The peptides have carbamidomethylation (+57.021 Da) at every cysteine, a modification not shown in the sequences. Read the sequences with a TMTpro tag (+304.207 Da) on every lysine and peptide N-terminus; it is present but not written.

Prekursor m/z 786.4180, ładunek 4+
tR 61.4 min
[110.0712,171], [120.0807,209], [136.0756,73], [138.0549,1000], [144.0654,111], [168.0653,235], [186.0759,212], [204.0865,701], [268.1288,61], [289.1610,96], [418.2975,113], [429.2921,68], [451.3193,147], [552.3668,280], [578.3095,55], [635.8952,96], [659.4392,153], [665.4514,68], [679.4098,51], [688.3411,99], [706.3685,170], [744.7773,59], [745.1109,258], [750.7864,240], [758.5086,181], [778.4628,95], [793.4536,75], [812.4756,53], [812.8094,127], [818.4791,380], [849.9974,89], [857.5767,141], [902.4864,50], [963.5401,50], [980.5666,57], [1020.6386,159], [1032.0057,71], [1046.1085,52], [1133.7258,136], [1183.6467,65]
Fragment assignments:
| m/z | ion |
|---|---|
| 451.3193 | y1 |
| 552.3668 | y2 |
| 665.4514 | y3 |
| 980.5666 | y6 |
| 418.2975 | b1 |
| 659.4392 | b3 |
| 758.5086 | b4 |
| 857.5767 | b5 |
| 1020.6386 | b6 |
| 1133.7258 | b7 |
| 635.8952 | b8++ |
| 679.4098 | b9++ |
| 793.4536 | b11++ |
| 849.9974 | b12++ |
| 963.5401 | y6-NH3 |
| 138.0549 | oxonium HexNAc fragment |
| 144.0654 | oxonium HexNAc fragment |
| 168.0653 | oxonium HexNAc-2H2O |
| 186.0759 | oxonium HexNAc-H2O |
| 204.0865 | oxonium HexNAc |
| 750.7864 | Y0+++ |
| 818.4791 | Y1+++ |
| 110.0712 | immonium H |
| 136.0756 | immonium Y |
Match: LLQVVYLHSNN(HexNAc2Hex3)ITK, probability 90%
Modified residues: an N-glycan of composition HexNAc2Hex3 on N11; Molecular formula: C125[13C]14H230N24[15N]4O52; Cleavages seen: 11 of 13; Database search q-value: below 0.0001; From protein: Biglycan (BGN, P21810)

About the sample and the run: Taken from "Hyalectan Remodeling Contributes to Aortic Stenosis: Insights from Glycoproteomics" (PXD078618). Source species: Homo sapiens. The proteins underwent trypsin digestion. Instrument = Orbitrap Ascend; fragmentation = HCD.